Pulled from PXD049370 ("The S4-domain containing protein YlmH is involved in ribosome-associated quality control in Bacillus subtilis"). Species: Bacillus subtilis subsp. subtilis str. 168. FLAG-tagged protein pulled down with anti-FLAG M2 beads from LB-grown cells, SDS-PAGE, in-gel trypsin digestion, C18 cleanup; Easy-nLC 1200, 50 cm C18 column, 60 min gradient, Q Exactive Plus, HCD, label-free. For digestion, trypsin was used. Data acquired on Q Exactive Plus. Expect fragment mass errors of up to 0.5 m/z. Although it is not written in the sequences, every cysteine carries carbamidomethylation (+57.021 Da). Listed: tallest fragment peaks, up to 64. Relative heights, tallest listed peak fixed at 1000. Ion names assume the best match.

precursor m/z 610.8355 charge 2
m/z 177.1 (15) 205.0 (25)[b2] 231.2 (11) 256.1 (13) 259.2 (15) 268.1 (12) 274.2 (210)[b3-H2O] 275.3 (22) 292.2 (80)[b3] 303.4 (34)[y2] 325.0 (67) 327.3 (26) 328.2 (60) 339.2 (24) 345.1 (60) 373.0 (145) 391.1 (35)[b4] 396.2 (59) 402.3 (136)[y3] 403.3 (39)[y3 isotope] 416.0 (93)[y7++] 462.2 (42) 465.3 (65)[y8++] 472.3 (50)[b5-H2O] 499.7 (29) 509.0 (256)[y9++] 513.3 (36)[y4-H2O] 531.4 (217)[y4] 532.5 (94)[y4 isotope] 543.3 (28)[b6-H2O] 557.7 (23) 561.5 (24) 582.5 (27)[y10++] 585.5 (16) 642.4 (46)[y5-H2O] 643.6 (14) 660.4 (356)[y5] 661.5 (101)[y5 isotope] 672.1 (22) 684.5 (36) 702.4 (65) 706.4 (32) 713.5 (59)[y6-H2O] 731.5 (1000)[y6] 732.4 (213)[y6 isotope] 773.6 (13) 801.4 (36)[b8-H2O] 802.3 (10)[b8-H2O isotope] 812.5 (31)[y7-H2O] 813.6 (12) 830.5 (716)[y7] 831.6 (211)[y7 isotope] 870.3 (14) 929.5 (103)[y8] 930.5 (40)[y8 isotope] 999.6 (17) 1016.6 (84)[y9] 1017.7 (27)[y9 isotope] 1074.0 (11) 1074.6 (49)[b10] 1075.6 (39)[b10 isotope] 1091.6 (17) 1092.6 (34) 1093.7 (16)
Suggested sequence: GFSVVAEEVRK
Chance of being right: 99%
Modifications: none | Precursor error: +0.3 ppm | Intensity explained: 82% | Bond coverage: 10 of 10 | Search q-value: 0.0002 | Measured neutral mass: 1219.656 Da | Order not fixed by the main ion series: none